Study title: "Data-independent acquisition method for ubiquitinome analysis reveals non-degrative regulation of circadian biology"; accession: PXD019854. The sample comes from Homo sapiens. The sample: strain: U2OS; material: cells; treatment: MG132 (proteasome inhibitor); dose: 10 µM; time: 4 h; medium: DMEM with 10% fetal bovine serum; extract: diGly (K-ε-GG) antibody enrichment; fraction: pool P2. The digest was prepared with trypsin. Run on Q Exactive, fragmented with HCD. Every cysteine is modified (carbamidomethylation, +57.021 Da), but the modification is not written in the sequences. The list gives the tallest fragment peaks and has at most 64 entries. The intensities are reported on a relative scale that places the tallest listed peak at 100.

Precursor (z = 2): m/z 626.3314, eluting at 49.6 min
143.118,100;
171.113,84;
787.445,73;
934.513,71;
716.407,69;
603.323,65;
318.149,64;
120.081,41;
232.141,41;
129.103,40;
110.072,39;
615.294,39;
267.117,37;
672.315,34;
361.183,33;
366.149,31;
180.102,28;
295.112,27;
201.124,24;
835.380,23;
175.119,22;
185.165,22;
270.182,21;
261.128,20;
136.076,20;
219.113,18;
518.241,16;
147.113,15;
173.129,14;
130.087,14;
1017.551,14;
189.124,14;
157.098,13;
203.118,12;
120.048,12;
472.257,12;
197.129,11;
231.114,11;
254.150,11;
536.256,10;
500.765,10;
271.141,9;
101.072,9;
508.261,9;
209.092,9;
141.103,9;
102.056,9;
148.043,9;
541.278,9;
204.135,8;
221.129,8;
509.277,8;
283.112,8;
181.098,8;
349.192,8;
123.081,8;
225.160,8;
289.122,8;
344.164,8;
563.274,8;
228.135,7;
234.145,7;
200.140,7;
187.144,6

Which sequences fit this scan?
1) GIM(+15.99)FAIK(+114.04)EGR: almost certain

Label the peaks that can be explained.
175.119 y1, 232.141 y2, 361.183 y3, 603.323 y4, 716.407 y5, 787.445 y6, 934.513 y7, 541.278 y8^2, 171.113 b2, 318.149 b3, 536.256 b5, 1017.551 y8-CH4SO, 509.277 y8-CH4SO^2, 254.150 b3-CH4SO, 472.257 b5-CH4SO, 518.241 b5-H2O, 143.118 a2, 508.261 a5, 219.113 int. FA, 261.128 int. IM(+15.99), 267.117 int. M(+15.99)F-CO, 295.112 int. M(+15.99)F, 366.149 int. M(+15.99)FA, 102.056 imm. E, 120.081 imm. F
Looks chimeric with: GVLM(+15.99)YGPPGCGK (2+), giving 147.113 y1, 157.098 b2, 204.135 y2, 270.182 b3, 615.294 y6, 672.315 y7, 835.380 y8